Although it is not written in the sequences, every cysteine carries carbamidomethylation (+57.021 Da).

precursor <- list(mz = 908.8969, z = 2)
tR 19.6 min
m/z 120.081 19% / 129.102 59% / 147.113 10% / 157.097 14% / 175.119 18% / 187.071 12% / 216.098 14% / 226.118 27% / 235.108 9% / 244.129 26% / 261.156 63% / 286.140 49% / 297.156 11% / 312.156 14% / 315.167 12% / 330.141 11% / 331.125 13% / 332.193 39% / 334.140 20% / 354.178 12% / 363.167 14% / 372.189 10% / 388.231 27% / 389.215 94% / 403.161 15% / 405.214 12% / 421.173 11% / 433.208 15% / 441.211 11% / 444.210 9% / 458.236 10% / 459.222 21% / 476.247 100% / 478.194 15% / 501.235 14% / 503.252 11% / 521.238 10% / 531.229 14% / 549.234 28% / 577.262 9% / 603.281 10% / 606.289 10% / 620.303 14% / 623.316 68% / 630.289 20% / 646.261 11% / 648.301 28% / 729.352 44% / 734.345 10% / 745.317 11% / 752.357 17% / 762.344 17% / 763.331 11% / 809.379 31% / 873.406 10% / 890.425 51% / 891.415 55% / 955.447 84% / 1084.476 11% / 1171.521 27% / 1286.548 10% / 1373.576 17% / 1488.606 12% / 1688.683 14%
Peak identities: 175.119: y1; 388.231: y3; 503.252: y4; 729.352: y6; 955.447: y8; 1084.476: y9; 1171.521: y10; 1286.548: y11; 1373.576: y12; 1488.606: y13; 1688.683: y15; 444.210: b4; 646.261: b6; 577.262: y10-H2O++; 312.156: b3-NH3
Suggested sequence: KAEDSDSEPEPEDNVR
Assignment confidence: very strong, 99%
Modifications: none
Formula: C72H113N21O34
Calculated monoisotopic mass: 1815.7759 Da
Explained intensity: 21%
Source protein: 5'-3' exoribonuclease 2 (XRN2, Q9H0D6)
Order not shown by the fragments: A2-E3, P9-E10, P11-E12, N14-V15

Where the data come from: Organism of origin: Homo sapiens. Recorded for this sample: strain: HEK293T; material: cells; genotype: overexpression of Flag-tagged Amuc_2172; treatment: bait: Flag-Amuc_2172; extract: anti-Flag immunoprecipitation. The digesting enzyme was trypsin. Which instrument and fragmentation? Orbitrap Fusion Lumos and HCD.